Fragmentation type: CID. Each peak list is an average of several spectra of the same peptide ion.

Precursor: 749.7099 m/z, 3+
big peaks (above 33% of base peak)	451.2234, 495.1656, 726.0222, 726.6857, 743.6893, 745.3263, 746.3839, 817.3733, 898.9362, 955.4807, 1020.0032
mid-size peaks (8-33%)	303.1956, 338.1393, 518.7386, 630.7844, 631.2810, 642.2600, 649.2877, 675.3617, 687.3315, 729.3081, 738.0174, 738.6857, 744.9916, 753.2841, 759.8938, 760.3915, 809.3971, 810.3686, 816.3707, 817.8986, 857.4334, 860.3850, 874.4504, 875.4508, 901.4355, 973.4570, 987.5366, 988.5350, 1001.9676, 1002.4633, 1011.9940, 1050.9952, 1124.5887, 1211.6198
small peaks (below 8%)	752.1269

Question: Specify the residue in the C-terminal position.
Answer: Lysine [K].

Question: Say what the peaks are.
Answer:
303.1956 → y3+ +GVK
675.3617 → y7+
746.3839 → y8+ +A
874.4504 → y9+ +Q
987.5366 → y10+ +L
1124.5887 → y11+ +H
1211.6198 → y12+ +S
759.8938 → y15++ +GLH
898.9362 → y17++ +YD
955.4807 → y18++ +L
1020.0032 → y19++ +E
726.0222 → y20+++ +H
338.1393 → b3+ +AHE
451.2234 → b4+ +L
729.3081 → b6+ +YD
518.7386 → b9++ +GLH
630.7844 → b11++ +SH
687.3315 → b12++ +L
1050.9952 → b20++
857.4334 → y9-NH3+
743.6893 → precursor-H2O+++
631.2810 → b11++ iso1
760.3915 → y15++ iso1
988.5350 → y10+ iso1

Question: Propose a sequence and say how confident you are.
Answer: AHELYDGLHSHLQASGIDGVK - almost certain, 99%